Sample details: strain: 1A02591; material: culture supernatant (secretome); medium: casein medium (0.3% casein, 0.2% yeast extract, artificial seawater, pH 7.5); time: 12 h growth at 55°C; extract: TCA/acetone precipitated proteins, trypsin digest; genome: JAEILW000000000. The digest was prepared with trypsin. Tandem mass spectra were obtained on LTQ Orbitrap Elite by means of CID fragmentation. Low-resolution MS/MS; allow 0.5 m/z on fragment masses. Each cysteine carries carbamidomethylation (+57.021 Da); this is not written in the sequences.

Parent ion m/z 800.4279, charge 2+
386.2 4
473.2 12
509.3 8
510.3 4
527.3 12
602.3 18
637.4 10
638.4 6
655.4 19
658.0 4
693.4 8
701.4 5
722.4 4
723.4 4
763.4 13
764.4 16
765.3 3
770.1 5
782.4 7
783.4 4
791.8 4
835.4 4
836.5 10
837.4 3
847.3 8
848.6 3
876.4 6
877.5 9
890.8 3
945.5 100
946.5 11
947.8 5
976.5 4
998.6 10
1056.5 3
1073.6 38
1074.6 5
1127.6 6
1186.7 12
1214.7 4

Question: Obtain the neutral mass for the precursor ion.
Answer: 1598.841 Da, which is the difference m/z − 1.00728 multiplied by 2.

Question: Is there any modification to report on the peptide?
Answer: No, nothing to report.

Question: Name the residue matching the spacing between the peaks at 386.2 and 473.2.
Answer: The step is 87.0; serine (S) has residue mass 87.0 and matches it.

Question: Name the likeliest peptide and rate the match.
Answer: TLAQLQPFVESPNR
Match confidence: 99%

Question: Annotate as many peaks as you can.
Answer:
m/z 945.5: y8
m/z 1073.6: y9
m/z 655.4: b6
m/z 602.3: y5
m/z 527.3: b5
m/z 473.2: y4
m/z 1186.7: y10
m/z 946.5: y8 M+1
m/z 637.4: b6-H2O
m/z 998.6: b9
m/z 509.3: b5-H2O
m/z 693.4: y12++
m/z 1127.6: b10
m/z 701.4: y6
m/z 1074.6: y9 M+1
m/z 1214.7: b11
m/z 658.0: y11++
m/z 386.2: y3
m/z 1056.5: y9-NH3

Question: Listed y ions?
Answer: y3, y4, y5, y6, y8, y9, y10, y11 and y12.

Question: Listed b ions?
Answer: b5, b6, b9, b10 and b11.

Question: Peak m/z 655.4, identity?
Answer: m/z: 655.4 | Ion: b6 | Description: the first 6 residues (TLAQLQ), charge 1+

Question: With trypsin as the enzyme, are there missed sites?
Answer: No, none.